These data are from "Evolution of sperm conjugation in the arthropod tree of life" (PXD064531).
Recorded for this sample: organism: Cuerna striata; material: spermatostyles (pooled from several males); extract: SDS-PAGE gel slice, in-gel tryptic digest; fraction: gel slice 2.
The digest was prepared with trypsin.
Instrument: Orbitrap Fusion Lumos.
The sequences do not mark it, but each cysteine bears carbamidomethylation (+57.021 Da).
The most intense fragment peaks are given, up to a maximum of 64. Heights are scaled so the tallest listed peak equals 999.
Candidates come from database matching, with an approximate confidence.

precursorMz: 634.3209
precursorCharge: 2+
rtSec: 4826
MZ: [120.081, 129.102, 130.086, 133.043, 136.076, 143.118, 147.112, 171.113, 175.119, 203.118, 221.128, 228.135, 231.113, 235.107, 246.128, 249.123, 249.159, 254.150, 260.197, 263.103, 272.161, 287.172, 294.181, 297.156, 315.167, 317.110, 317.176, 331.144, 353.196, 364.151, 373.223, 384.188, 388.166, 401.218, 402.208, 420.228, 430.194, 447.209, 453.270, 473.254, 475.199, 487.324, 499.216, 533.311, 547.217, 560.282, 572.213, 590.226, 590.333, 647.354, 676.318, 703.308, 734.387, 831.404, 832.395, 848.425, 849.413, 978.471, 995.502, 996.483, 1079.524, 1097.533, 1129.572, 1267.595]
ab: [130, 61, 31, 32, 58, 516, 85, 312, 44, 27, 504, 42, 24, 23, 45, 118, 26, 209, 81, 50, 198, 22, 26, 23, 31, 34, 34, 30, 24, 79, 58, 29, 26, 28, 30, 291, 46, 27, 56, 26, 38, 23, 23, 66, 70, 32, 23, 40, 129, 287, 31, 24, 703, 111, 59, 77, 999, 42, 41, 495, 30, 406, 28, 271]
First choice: GLTFN(deam)SGGLCLK
Estimated confidence: less likely, 35%
Could also be: GLTFN(deam)SGGLCIK, less likely, 30%; GITFN(deam)SGGLCLK, less likely, 30%
Measured neutral mass: 1266.627 Da
Explained peaks for the first candidate:
immonium F: 120.081
y1-H2O: 129.102
y1-NH3: 130.086
immonium C(cam): 133.043
a2: 143.118
y1: 147.112
b2: 171.113
TF-CO internal: 221.128
GGL internal: 228.135
TF-H2O internal: 231.113
FN(deam)-CO internal: 235.107
TF internal: 249.123
b3-H2O: 254.150
y2: 260.197
FN(deam) internal: 263.103
b3: 272.161
SGGL internal: 315.167
N(deam)SGG internal: 317.110
GLC internal: 331.144
TFN(deam) internal: 364.151
GGLC internal: 388.166
b4-H2O: 401.218
y3: 420.228
y4: 533.311
y5: 590.333
y6: 647.354
y7: 734.387
y8-NH3: 832.395
y8: 849.413
y9-H2O: 978.471
y9: 996.483
y10-H2O: 1079.524
y10: 1097.533